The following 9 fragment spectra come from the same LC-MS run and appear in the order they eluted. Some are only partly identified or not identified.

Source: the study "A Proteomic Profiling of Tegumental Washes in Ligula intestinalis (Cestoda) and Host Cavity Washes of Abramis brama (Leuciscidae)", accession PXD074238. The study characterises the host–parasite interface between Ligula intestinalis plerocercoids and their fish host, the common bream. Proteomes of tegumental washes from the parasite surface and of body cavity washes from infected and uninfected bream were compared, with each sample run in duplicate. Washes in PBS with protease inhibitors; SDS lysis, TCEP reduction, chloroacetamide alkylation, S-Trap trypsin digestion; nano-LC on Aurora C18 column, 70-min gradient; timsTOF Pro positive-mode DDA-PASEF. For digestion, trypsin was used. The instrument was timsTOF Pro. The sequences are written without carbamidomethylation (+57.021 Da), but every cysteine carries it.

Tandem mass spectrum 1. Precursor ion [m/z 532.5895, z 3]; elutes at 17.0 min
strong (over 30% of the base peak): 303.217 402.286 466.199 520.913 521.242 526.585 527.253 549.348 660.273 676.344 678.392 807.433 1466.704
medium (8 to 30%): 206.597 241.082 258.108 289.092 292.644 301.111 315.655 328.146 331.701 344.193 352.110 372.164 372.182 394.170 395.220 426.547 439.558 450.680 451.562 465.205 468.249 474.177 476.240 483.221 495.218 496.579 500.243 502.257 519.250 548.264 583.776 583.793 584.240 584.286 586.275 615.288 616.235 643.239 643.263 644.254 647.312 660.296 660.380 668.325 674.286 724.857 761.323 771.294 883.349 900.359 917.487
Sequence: ENGKACQEEFVKR at M+1
Probability: 55%
Other contenders: EN(deam)GKACQEEFVKR (confidence 45%)
Either deamidation, or the instrument picked a heavier isotope.
Peak annotations, assuming the first:
- b4-NH3 2+, 206.597
- int(QE), 258.108
- b3, 301.111
- y2, 303.217
- y6-H2O 2+, 395.220
- y3, 402.286
- b8-NH3 2+, 450.680
- y7 2+, 468.249
- b5-NH3, 483.221
- b5, 500.243
- precursor-NH3 3+, 526.585
- y8 2+, 548.264
- y4, 549.348
- y9 2+, 583.793
- b6-NH3, 643.239
- b6, 660.273
- y5-H2O, 660.380
- y11 2+, 676.344
- y5, 678.392
- y12-NH3 2+, 724.857
- b7-NH3, 771.294
- y6, 807.433
- b8-NH3, 900.359
- y7-H2O, 917.487

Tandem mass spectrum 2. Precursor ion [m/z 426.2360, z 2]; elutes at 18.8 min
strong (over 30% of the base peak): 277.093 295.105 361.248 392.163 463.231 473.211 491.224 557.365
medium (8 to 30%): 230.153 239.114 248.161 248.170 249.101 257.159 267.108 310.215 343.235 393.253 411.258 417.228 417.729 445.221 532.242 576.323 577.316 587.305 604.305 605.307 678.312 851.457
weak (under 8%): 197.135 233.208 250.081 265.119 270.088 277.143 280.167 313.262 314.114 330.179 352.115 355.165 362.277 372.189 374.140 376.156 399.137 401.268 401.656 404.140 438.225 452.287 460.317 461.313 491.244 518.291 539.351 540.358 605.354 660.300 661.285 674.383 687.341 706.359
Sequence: (fo)-EHPVLTK
Probability: 80%
Peak annotations:
- y2-H2O, 230.153
- y2, 248.161
- a2, 267.108
- b2-H2O, 277.093
- b2, 295.105
- int(PVL), 310.215
- y3-H2O, 343.235
- y3, 361.248
- b3-H2O, 374.140
- b3, 392.163
- int(PVLT), 411.258
- precursor-H2O 2+, 417.228
- precursor-NH3 2+, 417.729
- y4, 460.317
- a4, 463.231
- b4-H2O, 473.211
- b4, 491.224
- y5-H2O, 539.351
- y5, 557.365
- b5, 604.305
- b6-H2O, 687.341

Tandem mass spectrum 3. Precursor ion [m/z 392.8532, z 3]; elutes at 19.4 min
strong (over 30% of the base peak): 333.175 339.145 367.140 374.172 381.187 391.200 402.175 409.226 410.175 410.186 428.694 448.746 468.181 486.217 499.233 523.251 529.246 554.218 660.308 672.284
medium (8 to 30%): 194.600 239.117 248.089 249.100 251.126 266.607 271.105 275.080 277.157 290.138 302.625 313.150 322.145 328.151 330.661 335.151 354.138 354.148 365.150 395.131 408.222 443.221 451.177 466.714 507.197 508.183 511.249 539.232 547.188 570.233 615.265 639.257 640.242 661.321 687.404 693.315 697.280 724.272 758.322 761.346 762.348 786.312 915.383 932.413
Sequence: PFGNTHN(deam)NFK
Probability: 95%
Explained intensity: 29%
Peak annotations:
- y2-NH3, 277.157
- y5-NH3 2+, 322.145
- y5 2+, 330.661
- int(THN(deam)), 354.138
- y6 2+, 381.187
- y3-NH3, 391.200
- y3, 408.222
- int(GNTH), 410.175
- y8 2+, 466.714
- int(NTHN(deam)), 468.181
- b5-H2O, 499.233
- y4, 523.251
- y5, 660.308
- y6, 761.346
- y8-NH3, 915.383
- y8, 932.413

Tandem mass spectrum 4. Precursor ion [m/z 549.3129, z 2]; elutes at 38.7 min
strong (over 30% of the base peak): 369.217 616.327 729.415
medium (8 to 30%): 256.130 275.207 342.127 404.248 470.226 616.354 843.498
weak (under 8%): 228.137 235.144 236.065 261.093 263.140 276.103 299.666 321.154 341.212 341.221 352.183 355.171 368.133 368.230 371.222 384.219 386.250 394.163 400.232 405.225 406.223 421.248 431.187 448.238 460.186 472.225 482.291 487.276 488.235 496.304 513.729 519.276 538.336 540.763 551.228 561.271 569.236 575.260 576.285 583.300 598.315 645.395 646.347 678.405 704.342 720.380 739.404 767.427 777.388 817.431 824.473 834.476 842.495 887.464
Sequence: (fo)-VQLLPDKEK
Probability: 35%
Other contenders: (fo)-VQLLDPKEK (confidence 35%)
The peaks leave doubt about the order of one residue pair.
Peak annotations, assuming the first:
- a2, 228.137
- b2, 256.130
- y5-H2O 2+, 299.666
- a3, 341.221
- b3-NH3, 352.183
- b3, 369.217
- y3, 404.248
- int(PDKE), 470.226
- b4, 482.291
- y4, 519.276
- y5-H2O, 598.315
- y5, 616.327
- y6, 729.415
- y7-H2O, 824.473
- y7, 842.495

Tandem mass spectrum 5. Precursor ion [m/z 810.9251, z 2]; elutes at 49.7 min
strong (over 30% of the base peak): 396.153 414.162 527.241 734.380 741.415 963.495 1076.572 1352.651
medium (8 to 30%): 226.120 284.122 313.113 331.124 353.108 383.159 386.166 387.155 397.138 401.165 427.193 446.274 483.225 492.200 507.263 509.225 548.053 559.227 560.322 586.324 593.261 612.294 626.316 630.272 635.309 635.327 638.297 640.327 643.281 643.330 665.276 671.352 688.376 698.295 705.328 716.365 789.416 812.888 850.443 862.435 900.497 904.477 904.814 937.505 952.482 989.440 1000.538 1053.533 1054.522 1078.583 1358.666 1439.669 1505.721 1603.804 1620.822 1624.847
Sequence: unidentified

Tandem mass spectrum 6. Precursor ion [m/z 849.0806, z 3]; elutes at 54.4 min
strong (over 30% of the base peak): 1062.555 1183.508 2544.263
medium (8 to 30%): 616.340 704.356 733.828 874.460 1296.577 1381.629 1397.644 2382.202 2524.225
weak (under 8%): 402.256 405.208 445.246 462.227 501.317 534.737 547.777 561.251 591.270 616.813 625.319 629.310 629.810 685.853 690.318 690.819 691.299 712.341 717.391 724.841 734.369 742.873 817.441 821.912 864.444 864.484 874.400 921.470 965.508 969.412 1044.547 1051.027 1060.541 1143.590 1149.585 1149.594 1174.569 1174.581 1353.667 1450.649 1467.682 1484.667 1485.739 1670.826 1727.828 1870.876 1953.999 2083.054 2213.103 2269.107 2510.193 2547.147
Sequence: YPALTKPENQDINWGLLEGETR at M+1
Probability: 85%
Explained intensity: 42%
Peak annotations:
- y3, 405.208
- b4, 445.246
- y4, 462.227
- y5, 591.270
- b11 2+, 629.310
- b11 2+ isotope, 629.810
- b12 2+, 685.853
- y6, 704.356
- b13-NH3 2+, 734.369
- b13 2+, 742.873
- y7, 817.441
- y8, 874.460
- y9, 1060.541
- y10, 1174.581
- b12-NH3, 1353.667
- b14, 1670.826
- b15, 1727.828
- y16, 1870.876
- b17, 1953.999
- b18, 2083.054
- y19, 2213.103
- b20, 2269.107
- precursor, 2544.263

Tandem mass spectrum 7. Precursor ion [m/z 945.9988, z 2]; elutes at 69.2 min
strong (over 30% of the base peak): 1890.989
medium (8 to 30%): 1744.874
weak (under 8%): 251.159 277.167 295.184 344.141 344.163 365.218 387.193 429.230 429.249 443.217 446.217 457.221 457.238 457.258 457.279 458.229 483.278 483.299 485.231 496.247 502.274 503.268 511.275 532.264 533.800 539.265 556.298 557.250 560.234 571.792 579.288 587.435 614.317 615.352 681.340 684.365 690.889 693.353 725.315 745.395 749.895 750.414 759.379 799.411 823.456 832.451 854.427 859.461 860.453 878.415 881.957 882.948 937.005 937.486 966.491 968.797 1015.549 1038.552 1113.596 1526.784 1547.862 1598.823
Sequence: IDDLVGGLAALSELHAFK plus a sodium ion in place of a proton (+21.982 Da), site not determined
Probability: 90%
Peak annotations:
- b3, 344.141
- y3, 365.218
- a4, 429.230
- b4, 457.221
- y4, 502.274
- b5, 556.298
- y5, 615.352
- b16 2+, 799.411
- precursor-H2O 2+, 937.005
- precursor-NH3 2+, 937.486
- y8, 966.491
- b15, 1526.784
- y15, 1547.862
- b17, 1744.874
- precursor, 1890.989

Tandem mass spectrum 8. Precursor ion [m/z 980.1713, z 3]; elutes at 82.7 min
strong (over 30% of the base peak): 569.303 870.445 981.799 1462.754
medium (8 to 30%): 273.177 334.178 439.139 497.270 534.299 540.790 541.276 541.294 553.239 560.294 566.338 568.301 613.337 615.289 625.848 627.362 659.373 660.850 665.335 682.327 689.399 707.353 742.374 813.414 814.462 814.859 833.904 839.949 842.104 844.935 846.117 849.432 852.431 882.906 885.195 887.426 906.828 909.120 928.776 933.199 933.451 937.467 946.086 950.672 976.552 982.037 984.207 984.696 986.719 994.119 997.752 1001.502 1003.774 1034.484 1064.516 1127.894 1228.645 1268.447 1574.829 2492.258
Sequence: GYILEVFGAHFELPDLGPIGAN(deam)GLANPR
Probability: 85%
Explained intensity: 34%
Peak annotations:
- b3, 334.178
- y11 2+, 540.790
- y11 2+ isotope, 541.294
- y12 2+, 569.303
- y13 2+, 625.848
- y6, 627.362
- b12 2+, 682.327
- y7, 742.374
- y8, 813.414
- b15 2+, 844.935
- y9, 870.445
- y15, 1462.754
- y24, 2492.258

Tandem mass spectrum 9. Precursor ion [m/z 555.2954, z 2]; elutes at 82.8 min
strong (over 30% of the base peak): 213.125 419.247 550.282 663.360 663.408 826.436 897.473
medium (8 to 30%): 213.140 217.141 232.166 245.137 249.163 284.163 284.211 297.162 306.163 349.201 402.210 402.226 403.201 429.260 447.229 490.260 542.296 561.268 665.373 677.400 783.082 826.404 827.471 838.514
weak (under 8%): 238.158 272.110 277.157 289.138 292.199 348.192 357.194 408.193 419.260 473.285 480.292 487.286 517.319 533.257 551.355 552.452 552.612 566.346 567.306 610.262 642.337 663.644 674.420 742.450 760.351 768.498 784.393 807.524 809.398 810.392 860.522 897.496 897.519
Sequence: (fo)-IAAYLMLMR
Probability: 90%
Explained intensity: 50%
Peak annotations:
- b2, 213.125
- int(YL-CO), 249.163
- int(YL), 277.157
- b3, 284.163
- y2-NH3, 289.138
- y2, 306.163
- int(AYL), 348.192
- y3-NH3, 402.210
- y3, 419.247
- b4, 447.229
- y4-NH3, 533.257
- b5-H2O, 542.296
- y4, 550.282
- y5, 663.360
- y6-NH3, 809.398
- y6, 826.436
- y7, 897.473